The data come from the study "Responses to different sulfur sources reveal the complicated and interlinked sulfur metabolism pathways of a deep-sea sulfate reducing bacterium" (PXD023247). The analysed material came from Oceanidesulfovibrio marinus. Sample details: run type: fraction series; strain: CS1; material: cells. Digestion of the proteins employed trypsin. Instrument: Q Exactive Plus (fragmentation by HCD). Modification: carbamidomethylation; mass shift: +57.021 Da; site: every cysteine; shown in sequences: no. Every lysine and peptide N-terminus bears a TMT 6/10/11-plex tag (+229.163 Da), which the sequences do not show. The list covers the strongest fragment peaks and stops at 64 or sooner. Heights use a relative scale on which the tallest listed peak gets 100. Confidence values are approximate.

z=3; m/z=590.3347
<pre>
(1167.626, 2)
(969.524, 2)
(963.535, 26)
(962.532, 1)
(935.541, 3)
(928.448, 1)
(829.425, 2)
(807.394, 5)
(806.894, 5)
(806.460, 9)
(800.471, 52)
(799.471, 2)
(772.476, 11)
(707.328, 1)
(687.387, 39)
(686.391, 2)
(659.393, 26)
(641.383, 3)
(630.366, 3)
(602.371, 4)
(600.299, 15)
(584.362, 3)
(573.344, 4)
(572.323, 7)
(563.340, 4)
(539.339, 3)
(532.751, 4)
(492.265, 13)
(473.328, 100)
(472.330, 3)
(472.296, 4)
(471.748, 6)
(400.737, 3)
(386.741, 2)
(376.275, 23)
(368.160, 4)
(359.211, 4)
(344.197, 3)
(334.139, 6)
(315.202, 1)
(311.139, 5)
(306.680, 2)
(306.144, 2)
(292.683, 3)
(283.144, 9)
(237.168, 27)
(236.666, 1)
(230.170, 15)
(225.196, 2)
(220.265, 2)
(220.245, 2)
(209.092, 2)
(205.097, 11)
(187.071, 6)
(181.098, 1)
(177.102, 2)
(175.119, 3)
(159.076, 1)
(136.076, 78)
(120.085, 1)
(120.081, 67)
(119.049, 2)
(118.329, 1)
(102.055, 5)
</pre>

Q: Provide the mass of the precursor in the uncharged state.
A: From (m/z − 1.00728) × 3 we get 1767.982 Da.

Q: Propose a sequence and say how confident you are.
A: ELTGGIYFGEPK
P(correct): 0.99
Lower-ranked matches: none found

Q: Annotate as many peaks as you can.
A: y2 = 473.328, Imm-Y = 136.076, Imm-F = 120.081, b6 = 800.471, b5 = 687.387, y2²⁺ = 237.168, y4 = 659.393, b7 = 963.535, y1 = 376.275, intact tag = 230.170, FG internal = 205.097, a6 = 772.476, YF-CO internal = 283.144, y5 = 806.460, GE internal = 187.071, FGE internal = 334.139, Imm-E = 102.055, YF internal = 311.139, YFG internal = 368.160, b1 = 359.211, b3 = 573.344, y3 = 602.371, b2 = 472.296, a7 = 935.541, y4-H2O = 641.383, b4 = 630.366, y3-H2O²⁺ = 292.683, y3-H2O = 584.362, b9 = 1167.626, FG-CO internal = 177.102, y6 = 969.524, TG internal = 159.076

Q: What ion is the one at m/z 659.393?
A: The annotation at m/z 659.393 is y4, which stands for the last 4 residues (GEPK), charge 1+.

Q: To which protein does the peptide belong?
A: 3-isopropylmalate dehydrogenase (leuB, A0A6P1ZGP7), residues 136 to 147.

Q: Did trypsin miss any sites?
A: No missed sites.